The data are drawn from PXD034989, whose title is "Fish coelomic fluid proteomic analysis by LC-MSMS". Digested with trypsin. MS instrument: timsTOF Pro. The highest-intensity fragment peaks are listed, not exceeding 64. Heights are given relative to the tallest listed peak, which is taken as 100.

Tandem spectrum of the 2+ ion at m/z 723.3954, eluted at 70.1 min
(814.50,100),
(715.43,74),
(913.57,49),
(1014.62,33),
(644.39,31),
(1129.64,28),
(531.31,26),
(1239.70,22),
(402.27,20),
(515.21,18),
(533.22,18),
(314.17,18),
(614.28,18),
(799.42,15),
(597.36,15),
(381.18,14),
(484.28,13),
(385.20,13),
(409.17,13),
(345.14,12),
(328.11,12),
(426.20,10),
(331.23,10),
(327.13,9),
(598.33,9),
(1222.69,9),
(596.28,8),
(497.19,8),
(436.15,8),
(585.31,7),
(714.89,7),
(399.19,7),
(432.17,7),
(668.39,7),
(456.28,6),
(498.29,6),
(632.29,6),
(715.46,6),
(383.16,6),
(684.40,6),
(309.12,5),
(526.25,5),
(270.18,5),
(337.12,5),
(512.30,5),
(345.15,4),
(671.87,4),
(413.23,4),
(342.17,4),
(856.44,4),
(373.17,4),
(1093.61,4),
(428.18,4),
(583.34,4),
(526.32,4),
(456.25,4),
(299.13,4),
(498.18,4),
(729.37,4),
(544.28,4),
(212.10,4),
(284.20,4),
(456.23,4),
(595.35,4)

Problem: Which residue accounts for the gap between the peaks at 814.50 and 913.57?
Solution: The two peaks differ by 99.07; this matches valine (V), residue mass 99.07.

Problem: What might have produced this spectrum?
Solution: STQDTVVALEALAK
Assignment confidence: very strong
Next best: nothing close

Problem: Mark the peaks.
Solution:
| m/z | ion |
|---|---|
| 331.23 | y3 |
| 402.27 | y4 |
| 531.31 | y5 |
| 644.39 | y6 |
| 715.43 | y7 |
| 814.50 | y8 |
| 913.57 | y9 |
| 1014.62 | y10 |
| 1129.64 | y11 |
| 432.17 | b4 |
| 533.22 | b5 |
| 632.29 | b6 |
| 1239.70 | y12-H2O |
| 299.13 | b3-H2O |
| 515.21 | b5-H2O |
| 614.28 | b6-H2O |
| 270.18 | VVA internal |
| 284.20 | VAL internal |
| 314.17 | ALE internal |
| 327.13 | TQD-H2O internal |
| 345.14 | TQD internal |
| 385.20 | ALEA internal |

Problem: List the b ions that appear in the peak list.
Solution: b4, b5 and b6.

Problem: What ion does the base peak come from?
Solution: Peak m/z 814.50 -> y8: the last 8 residues (VALEALAK), charge 1+.